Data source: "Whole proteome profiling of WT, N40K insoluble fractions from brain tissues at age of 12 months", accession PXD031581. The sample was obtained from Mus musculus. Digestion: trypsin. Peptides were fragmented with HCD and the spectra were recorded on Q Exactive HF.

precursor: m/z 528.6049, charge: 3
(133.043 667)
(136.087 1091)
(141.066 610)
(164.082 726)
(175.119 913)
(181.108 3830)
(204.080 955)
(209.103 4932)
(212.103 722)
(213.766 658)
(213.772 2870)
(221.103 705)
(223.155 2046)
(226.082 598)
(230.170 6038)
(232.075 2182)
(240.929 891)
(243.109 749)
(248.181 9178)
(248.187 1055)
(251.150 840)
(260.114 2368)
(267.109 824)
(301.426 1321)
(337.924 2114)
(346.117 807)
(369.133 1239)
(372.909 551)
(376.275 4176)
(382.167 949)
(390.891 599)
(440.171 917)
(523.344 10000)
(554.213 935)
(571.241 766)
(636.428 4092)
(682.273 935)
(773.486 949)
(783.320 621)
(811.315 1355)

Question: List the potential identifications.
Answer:
1) HAC[Carbamidomethyl]ANQEHIFK[TMT6plex] [0.99]

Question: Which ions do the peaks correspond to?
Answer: 133.043 is imm C(cam), 181.108 is a2, 204.080 is AC[Carbamidomethyl]-CO internal, 209.103 is b2, 223.155 is HI-CO internal, 230.170 is whole tag, 232.075 is AC[Carbamidomethyl] internal, 243.109 is NQ internal, 251.150 is HI internal, 267.109 is EH internal, 346.117 is C[Carbamidomethyl]AN internal, 369.133 is b3, 376.275 is y1, 440.171 is b4, 523.344 is y2, 554.213 is b5, 636.428 is y3, 682.273 is b6, 773.486 is y4, 783.320 is a7, 811.315 is b7

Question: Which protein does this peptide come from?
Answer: Agrin (Agrn, A2ASQ1), residues 196 to 206.

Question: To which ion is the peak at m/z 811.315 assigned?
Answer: The annotation at m/z 811.315 is b7, which stands for the first 7 residues (HACANQE), charge 1+.

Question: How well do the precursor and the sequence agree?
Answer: That is an error of +3.2 ppm, since the calculated m/z is 528.6032.